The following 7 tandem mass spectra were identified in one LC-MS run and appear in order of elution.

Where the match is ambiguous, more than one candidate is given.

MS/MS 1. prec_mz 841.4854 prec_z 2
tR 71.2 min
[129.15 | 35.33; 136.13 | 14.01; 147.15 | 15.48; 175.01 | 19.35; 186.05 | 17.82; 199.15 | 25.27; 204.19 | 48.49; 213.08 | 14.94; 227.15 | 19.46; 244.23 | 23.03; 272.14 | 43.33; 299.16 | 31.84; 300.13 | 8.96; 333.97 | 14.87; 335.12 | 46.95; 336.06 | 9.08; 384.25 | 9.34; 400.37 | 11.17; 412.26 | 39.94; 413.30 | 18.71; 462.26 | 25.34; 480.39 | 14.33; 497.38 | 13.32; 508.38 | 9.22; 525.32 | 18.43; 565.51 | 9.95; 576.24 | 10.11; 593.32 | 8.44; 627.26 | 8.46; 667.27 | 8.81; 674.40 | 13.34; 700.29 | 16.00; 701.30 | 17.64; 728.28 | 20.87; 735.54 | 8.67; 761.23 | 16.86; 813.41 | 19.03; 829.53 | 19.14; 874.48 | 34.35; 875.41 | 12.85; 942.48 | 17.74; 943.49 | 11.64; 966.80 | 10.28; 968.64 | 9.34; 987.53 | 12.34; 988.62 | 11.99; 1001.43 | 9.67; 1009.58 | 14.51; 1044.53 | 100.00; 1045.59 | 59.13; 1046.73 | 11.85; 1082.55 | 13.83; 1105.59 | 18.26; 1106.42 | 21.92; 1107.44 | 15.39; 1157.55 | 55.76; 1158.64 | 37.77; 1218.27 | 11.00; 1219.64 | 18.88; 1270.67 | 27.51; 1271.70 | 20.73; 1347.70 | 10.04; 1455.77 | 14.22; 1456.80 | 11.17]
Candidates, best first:
1) ILGQLIGLNSPNSISR [almost certain]
Modifications: none
Assigned peaks:
- y1, 175.01
- a2, 199.15
- b2, 227.15
- a4, 384.25
- b4, 412.26
- y4, 462.26
- a5, 497.38
- b5-17, 508.38
- b5, 525.32
- y5, 576.24
- y8, 874.48
- y8 isotope, 875.41
- y9, 987.53
- b10, 1009.58
- y10, 1044.53
- y10 isotope, 1045.59
- y11, 1157.55
- y11 isotope, 1158.64
- y12, 1270.67
- y12 isotope, 1271.70
- y14, 1455.77
- y14 isotope, 1456.80

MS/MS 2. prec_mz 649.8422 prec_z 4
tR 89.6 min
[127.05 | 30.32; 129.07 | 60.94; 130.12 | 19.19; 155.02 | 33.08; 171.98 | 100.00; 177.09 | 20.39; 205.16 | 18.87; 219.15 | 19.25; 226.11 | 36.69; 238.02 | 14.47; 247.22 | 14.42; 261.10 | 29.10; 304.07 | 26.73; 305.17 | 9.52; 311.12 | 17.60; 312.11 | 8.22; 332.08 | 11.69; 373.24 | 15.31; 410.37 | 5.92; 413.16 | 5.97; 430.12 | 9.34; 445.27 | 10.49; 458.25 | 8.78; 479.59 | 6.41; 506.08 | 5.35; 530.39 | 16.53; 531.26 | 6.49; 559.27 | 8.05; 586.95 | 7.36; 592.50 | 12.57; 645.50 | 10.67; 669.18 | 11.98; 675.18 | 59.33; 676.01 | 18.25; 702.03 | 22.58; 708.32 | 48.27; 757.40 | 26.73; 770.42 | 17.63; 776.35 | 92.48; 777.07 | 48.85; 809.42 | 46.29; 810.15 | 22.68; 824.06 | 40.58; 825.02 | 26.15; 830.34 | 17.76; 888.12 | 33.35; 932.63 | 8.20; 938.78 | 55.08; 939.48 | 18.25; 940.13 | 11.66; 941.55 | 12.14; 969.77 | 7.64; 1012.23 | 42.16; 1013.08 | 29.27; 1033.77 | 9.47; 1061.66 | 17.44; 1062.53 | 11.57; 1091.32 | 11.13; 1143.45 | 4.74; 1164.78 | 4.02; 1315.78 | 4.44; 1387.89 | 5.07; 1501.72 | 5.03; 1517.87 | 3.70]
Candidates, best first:
1) GNVGFVFTKEDLTEVRDMLLANK [almost certain]
Modifications: none
Assigned peaks:
- y1-18, 129.07
- b2-17, 155.02
- b2, 171.98
- y2, 261.10
- b4-17, 311.12
- y3, 332.08
- y4, 445.27
- b5-17, 458.25
- y9^2+, 530.39
- y15^3+ or b16-18^3+, 592.50
- y17^3+, 675.18
- y12^2+, 702.03
- y18^3+, 708.32
- y19^3+, 757.40
- y20^3+, 776.35
- y21^3+, 809.42
- b15-18^2+, 810.15
- y14^2+, 824.06
- y15^2+, 888.12
- b9-18, 932.63
- y16^2+, 938.78
- y17^2+, 1012.23
- y18^2+ or b10-18, 1061.66
- y13, 1517.87

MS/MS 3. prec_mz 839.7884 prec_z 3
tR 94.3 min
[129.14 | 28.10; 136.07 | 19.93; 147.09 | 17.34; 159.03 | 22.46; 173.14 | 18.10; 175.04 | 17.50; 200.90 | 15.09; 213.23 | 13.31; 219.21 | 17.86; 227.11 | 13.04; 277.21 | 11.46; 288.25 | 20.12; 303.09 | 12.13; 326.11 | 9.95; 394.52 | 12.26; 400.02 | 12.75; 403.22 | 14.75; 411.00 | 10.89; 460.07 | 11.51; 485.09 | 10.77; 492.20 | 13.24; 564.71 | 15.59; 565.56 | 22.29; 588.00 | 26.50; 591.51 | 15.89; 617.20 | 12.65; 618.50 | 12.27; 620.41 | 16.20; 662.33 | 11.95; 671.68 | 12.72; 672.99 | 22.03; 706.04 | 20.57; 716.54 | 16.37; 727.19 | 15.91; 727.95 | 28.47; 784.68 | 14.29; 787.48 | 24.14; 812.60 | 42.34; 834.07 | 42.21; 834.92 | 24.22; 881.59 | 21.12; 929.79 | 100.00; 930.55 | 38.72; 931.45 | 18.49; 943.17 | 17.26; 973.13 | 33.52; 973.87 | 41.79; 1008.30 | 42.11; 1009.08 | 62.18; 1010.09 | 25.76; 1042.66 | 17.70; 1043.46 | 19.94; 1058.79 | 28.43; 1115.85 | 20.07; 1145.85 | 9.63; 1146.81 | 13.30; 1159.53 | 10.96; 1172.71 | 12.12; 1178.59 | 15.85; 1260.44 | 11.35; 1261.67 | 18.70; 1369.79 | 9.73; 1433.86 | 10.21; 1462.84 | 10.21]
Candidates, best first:
1) GTEDVASPHGIPLDLLDRVMIIR [almost certain]
Modifications: none
Assigned peaks:
- b2, 159.03
- y1, 175.04
- y2, 288.25
- y6^2+, 394.52
- b4, 403.22
- y15^3+, 588.00
- y16^3+, 620.41
- y18^3+, 672.99
- y19^3+, 706.04
- y6, 787.48
- y14^2+, 812.60
- prec-18^3+, 834.07
- y16^2+, 929.79
- y17^2+, 973.13
- y18^2+, 1008.30
- y20^2+ or b21^2+, 1115.85

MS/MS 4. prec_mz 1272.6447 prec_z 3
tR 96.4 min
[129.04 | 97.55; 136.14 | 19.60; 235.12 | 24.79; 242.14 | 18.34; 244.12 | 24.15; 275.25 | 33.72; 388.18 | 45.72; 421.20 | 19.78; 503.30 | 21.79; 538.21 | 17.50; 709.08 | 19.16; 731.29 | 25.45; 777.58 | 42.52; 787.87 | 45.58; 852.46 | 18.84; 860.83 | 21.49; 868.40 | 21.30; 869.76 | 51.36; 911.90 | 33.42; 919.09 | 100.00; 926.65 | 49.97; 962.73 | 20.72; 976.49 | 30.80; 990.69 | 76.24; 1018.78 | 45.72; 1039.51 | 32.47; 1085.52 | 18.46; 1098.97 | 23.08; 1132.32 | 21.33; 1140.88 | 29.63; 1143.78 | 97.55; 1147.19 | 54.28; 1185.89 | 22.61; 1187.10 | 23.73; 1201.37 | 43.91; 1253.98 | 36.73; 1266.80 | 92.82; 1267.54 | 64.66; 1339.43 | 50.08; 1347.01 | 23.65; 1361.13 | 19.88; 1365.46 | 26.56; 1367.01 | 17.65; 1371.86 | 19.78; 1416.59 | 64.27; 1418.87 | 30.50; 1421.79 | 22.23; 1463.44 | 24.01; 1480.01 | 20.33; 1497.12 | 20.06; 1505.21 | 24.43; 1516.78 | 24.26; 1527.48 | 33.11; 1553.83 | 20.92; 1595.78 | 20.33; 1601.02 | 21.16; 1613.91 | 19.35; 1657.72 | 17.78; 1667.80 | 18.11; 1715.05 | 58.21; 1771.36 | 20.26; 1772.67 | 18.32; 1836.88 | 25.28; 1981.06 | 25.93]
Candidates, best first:
1) YVDQGGNKRPGAFAIYLEPWHYDVFEFLDLKK [highly likely]
Modifications: none
Assigned peaks:
- y1-18, 129.04
- immonium Y, 136.14
- a2, 235.12
- y2, 275.25
- y3, 388.18
- y4, 503.30
- y11^2+, 709.08
- b14^2+, 731.29
- y12^2+, 777.58
- b15^2+, 787.87
- b16-18^2+ or b16-17^2+, 860.83
- b16^2+, 869.76
- y14^2+, 919.09
- b18^2+, 990.69
- b26^3+ or b9, 1018.78
- y8, 1039.51
- y27^3+, 1085.52
- b20^2+, 1132.32
- b29^3+, 1143.78
- y29^3+, 1147.19
- y10, 1253.98
- prec-18^3+, 1266.80
- b23^2+, 1339.43
- y11, 1416.59
- b26^2+, 1527.48
- y12, 1553.83
- b27^2+, 1601.02
- b28^2+, 1657.72
- b29^2+, 1715.05
- b30^2+, 1771.36
- y14, 1836.88

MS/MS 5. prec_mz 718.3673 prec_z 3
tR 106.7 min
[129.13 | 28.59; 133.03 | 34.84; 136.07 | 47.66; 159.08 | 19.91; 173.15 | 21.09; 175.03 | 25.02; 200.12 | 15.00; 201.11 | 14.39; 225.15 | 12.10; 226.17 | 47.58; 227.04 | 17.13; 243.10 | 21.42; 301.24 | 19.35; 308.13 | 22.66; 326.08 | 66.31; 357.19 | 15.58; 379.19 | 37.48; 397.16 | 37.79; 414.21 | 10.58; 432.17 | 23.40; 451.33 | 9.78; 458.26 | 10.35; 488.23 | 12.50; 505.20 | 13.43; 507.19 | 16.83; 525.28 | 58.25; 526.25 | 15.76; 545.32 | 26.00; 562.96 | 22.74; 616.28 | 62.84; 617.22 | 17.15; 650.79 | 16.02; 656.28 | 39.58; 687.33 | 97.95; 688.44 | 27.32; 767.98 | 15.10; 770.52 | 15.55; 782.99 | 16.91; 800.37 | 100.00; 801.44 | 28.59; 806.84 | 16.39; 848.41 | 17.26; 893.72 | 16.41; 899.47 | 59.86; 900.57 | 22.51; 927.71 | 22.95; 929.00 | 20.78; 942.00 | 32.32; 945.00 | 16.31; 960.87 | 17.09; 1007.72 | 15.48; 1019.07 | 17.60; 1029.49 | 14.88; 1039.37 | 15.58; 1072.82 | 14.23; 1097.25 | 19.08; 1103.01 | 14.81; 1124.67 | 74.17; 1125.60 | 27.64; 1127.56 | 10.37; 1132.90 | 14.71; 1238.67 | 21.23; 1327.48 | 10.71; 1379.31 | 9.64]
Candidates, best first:
1) [-17.0265]-QLTAQMMQNPQVLAALQER [almost certain]
Modifications: cyclisation to pyroglutamate on the N-terminus
Assigned peaks:
- y1, 175.03
- b2, 225.15
- b3-18, 308.13
- b3, 326.08
- b4-18, 379.19
- b4, 397.16
- y3-18, 414.21
- y3, 432.17
- y9-18^2+, 505.20
- b5-18, 507.19
- b5, 525.28
- b5 isotope, 526.25
- y4, 545.32
- y10^2+, 562.96
- y5, 616.28
- y5 isotope, 617.22
- b6, 656.28
- y6, 687.33
- y6 isotope, 688.44
- y7, 800.37
- y7 isotope, 801.44
- y8, 899.47
- y8 isotope, 900.57
- b9, 1029.49
- y10, 1124.67
- y10 isotope, 1125.60
- y11, 1238.67

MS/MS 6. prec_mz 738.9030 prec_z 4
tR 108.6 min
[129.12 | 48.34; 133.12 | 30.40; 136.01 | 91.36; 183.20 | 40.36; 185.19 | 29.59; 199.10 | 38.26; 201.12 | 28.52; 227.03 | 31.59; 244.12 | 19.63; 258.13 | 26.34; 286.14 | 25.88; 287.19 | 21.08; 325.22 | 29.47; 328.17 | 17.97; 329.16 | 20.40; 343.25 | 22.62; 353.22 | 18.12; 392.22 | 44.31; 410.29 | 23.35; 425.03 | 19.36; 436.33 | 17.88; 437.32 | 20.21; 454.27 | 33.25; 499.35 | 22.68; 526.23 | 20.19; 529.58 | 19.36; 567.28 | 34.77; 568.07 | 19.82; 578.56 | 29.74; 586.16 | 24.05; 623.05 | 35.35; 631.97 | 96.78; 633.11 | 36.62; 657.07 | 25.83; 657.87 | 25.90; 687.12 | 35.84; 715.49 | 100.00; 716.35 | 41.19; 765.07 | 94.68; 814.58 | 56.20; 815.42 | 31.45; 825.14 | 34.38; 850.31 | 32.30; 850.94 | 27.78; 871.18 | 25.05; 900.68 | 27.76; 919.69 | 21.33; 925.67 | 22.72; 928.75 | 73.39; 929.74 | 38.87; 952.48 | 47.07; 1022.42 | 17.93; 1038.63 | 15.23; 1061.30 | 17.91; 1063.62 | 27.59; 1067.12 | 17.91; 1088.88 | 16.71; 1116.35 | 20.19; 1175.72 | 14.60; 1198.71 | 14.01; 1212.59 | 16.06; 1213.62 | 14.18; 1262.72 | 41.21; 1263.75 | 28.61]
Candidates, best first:
1) EQLTILENGVDIVVGTPGRIDDLISTGK [highly likely]
Modifications: none
Assigned peaks:
- y1-18, 129.12
- b2, 258.13
- a3, 343.25
- b3-18, 353.22
- y4, 392.22
- b4-18, 454.27
- b5-18, 567.28
- y13^2+, 687.12
- y14^2+, 715.49
- y15^2+, 765.07
- y16^2+, 814.58
- y17^2+, 871.18
- y18-18^2+, 919.69
- y18^2+, 928.75
- y21^2+, 1063.62
- y23-18^2+, 1175.72
- b11, 1212.59
- b11 isotope, 1213.62

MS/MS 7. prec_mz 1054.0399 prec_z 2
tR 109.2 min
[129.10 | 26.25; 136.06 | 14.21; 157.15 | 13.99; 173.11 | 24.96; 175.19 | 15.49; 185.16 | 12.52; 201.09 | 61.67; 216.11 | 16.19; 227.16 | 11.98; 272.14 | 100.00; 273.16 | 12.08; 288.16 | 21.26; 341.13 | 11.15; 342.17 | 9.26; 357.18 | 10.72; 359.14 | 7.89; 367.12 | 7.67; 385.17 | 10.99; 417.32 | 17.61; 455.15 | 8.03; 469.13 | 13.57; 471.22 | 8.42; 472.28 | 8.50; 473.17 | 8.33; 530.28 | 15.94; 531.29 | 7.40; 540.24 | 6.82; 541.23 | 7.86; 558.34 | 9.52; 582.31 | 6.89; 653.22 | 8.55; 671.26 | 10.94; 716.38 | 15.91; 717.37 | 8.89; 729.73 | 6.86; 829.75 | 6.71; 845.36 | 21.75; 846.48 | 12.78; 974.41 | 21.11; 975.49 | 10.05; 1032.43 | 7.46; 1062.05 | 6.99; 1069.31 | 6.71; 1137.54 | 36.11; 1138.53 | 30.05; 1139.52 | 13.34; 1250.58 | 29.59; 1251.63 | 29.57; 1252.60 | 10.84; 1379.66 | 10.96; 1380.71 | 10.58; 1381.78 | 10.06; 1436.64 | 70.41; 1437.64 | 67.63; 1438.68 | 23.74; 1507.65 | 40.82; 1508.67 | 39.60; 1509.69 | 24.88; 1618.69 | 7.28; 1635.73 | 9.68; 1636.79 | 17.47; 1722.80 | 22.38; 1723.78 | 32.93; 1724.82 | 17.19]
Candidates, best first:
1) SLAISQAGELYEEWLELR [almost certain]
Modifications: none
Assigned peaks:
- immonium Y, 136.06
- y1-18, 157.15
- a2, 173.11
- y1, 175.19
- b2, 201.09
- b3, 272.14
- y2, 288.16
- a4, 357.18
- b4-18, 367.12
- b4, 385.17
- y3, 417.32
- b5, 472.28
- y4, 530.28
- y4 isotope, 531.29
- b6-18, 582.31
- b7-18, 653.22
- b7, 671.26
- y5, 716.38
- y5 isotope, 717.37
- y6, 845.36
- y6 isotope, 846.48
- y7, 974.41
- y7 isotope, 975.49
- y8, 1137.54
- y8 isotope, 1138.53
- y9, 1250.58
- y10, 1379.66
- y10 isotope, 1380.71
- y11, 1436.64
- y11 isotope, 1437.64
- y12, 1507.65
- y12 isotope, 1508.67
- y13-17, 1618.69
- y13, 1635.73
- y14, 1722.80

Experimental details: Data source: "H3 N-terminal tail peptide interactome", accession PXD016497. Sample source (organism): Xenopus laevis. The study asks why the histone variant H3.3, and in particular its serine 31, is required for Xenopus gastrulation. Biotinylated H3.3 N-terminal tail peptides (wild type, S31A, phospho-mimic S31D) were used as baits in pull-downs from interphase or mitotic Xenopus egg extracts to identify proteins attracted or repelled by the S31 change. Sample details: material: egg extract; extract: biotinylated H3.3 N-terminal tail peptide pull-down, streptavidin beads. The peptides come from proteins digested with trypsin. Tandem mass spectra were obtained on Orbitrap Fusion by means of HCD fragmentation. Expect fragment mass errors of up to 0.5 m/z.